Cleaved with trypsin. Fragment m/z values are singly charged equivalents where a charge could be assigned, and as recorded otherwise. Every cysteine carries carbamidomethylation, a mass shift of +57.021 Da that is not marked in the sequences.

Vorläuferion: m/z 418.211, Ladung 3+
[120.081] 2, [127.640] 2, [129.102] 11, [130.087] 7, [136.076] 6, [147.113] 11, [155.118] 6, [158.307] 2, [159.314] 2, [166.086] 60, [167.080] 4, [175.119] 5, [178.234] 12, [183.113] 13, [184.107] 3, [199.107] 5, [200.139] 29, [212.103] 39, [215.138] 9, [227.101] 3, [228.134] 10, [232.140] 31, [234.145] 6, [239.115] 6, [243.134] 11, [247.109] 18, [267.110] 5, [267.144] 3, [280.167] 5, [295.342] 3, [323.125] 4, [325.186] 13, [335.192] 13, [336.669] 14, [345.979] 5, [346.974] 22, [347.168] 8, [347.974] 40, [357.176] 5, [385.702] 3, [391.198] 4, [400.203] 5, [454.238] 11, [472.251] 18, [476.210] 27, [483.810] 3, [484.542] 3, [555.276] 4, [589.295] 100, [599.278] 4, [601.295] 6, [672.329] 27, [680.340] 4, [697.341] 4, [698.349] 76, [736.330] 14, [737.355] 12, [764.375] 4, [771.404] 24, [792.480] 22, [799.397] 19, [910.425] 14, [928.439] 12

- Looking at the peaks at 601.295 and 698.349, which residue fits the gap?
  Observed 97.054, residue mass 97.053, matched to proline (P).

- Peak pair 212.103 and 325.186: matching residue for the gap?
  The match is leucine or isoleucine (L/I): gap 113.083, residue mass 113.084.

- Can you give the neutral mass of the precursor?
  In daltons, 1251.611, from (m/z − 1.00728) × 3.

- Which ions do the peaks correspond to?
  129.10  y1-H2O
130.09  y1-NH3
147.11  y1
184.11  a2
212.10  b2
234.15  y2
325.19  b3
335.19  y3
357.18  int. NLE
391.20  y7-H2O++
400.20  y7++
472.25  y4
555.28  b5
601.30  y5
680.34  y6-H2O
698.35  y6
799.40  y7
910.43  y8-H2O
928.44  y8

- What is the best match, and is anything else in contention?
  1) PNLETPEHTSK - confident, 99%